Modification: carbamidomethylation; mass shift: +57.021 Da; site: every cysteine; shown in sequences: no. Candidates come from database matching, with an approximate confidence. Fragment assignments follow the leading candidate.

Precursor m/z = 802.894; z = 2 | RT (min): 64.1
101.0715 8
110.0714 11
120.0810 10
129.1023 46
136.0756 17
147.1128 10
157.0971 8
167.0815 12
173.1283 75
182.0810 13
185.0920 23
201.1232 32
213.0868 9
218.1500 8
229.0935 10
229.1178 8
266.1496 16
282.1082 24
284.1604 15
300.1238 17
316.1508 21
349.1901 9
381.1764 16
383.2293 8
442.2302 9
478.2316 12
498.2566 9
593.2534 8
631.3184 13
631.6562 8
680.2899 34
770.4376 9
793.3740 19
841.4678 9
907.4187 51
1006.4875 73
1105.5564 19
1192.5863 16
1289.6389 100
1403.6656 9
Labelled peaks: 147.1128 (y1 +K), 218.1500 (y2 +A), 349.1901 (y3 +M), 478.2316 (y4 +E), 593.2534 (y5 +D), 680.2899 (y6 +S), 793.3740 (y7 +I), 907.4187 (y8 +N), 1006.4875 (y9 +V), 1105.5564 (y10 +V), 1192.5863 (y11 +S), 1289.6389 (y12 +P), 201.1232 (b2 +SI), 316.1508 (b3 +D), 129.1023 (y1-H2O), 173.1283 (a2), 157.0971 (internal PS-CO), 167.0815 (internal PS-H2O), 185.0920 (internal PS), 213.0868 (internal DP), 229.1178 (internal ID), 266.1496 (internal PSV-H2O), 284.1604 (internal PSV), 383.2293 (internal PSVV)
Best hit: SIDPSVVNISDEMAK
Conf.: high
Alternatives: none found
Mods: none; Elemental formula: C67H113N17O26S; Theoretical neutral mass: 1603.7763 Da; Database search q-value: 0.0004; Protein match: Sodium bicarbonate cotransporter 3 (Slc4a7, Q8BTY2); Residues: 972-986; Precursor neutral mass: 1603.773 Da

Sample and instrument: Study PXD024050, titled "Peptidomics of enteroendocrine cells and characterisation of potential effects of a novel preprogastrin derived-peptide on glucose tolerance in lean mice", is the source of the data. The sample derives from Mus musculus. Digestion protocol: none (no protease). MS used: Q Exactive.